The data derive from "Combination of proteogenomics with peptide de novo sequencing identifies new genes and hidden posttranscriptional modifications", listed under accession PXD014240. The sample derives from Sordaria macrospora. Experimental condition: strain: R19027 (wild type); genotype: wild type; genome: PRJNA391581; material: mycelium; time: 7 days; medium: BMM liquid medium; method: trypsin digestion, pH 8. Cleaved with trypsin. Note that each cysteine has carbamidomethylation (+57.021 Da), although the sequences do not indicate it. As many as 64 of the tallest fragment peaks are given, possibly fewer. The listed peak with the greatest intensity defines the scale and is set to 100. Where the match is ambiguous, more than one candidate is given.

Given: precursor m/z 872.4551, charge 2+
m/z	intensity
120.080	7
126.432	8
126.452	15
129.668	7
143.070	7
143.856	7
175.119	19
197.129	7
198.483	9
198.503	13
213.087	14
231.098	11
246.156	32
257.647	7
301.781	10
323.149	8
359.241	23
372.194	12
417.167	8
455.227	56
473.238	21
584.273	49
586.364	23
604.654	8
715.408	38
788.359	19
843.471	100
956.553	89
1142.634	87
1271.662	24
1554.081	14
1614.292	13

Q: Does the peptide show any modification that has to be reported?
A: Yes, it carries cyclisation to pyroglutamate on the N-terminus.

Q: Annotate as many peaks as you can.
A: 175.119: y(1); 246.156: y(2); 359.241: y(3); 586.364: y(5); 715.408: y(6); 843.471: y(7); 956.553: y(8); 1142.634: y(9); 1271.662: y(10); 372.194: b(3); 473.238: b(4); 788.359: b(6); 455.227: b(4)-H2O; 584.273: b(5)-H2O; 213.087: internal TE-H2O; 231.098: internal TE; 120.080: imm F

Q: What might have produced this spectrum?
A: [Gln->pyro-Glu]-QFLTEWLQENILAR, confident

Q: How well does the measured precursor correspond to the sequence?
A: Referenced to the computed m/z of 872.4569, the error is -2.0 ppm.